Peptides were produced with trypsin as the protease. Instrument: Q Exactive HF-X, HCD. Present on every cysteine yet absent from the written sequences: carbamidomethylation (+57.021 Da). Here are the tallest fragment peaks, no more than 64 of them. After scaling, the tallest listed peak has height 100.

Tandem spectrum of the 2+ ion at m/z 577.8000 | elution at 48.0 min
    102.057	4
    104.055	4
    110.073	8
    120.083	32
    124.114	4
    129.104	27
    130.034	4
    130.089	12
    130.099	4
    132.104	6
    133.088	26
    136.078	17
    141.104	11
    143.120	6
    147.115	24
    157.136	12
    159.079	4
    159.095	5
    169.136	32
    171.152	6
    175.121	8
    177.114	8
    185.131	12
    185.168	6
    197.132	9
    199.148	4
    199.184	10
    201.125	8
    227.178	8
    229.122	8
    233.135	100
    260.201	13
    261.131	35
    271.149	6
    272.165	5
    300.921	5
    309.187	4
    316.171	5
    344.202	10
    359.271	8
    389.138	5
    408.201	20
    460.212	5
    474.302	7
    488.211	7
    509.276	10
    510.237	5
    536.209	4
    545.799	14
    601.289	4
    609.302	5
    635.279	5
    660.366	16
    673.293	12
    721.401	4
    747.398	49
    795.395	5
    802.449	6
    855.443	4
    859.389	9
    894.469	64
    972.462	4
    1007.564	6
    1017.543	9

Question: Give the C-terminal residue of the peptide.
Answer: Lysine, written K.

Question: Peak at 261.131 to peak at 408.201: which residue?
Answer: The peaks are 147.070 apart, matching phenylalanine (F) with residue mass 147.068.

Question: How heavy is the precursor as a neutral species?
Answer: By the relation M = (m/z − 1.00728) × 2, M is 1153.585 Da.

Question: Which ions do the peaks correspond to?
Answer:
mz,ion
147.115,y1 +K
260.201,y2 +L
359.271,y3 +V
474.302,y4 +D
660.366,y6 +GE
747.398,y7 +S
894.469,y8 +F
1007.564,y9 +L
261.131,b2 +M[Oxidation]L
408.201,b3 +F
129.104,y1-H2O
130.089,y1-NH3
197.132,b2-CH4SO
344.202,b3-CH4SO
233.135,a2
545.799,prec-CH4SO(2+)
389.138,internal SGED
102.057,Imm-E
104.055,Imm-M
120.083,Imm-F

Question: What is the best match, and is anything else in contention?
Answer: M[Oxidation]LFSGEDVLK (confidence 0.99)

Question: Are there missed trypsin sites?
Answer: Missed cleavages: none.

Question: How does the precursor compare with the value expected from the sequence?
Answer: Calculated m/z 577.7917 implies an error of +14.3 ppm.

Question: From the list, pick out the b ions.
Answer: b2 and b3.

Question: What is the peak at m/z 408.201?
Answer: m/z 408.201 represents b3, namely the first 3 residues (MLF), charge 1+.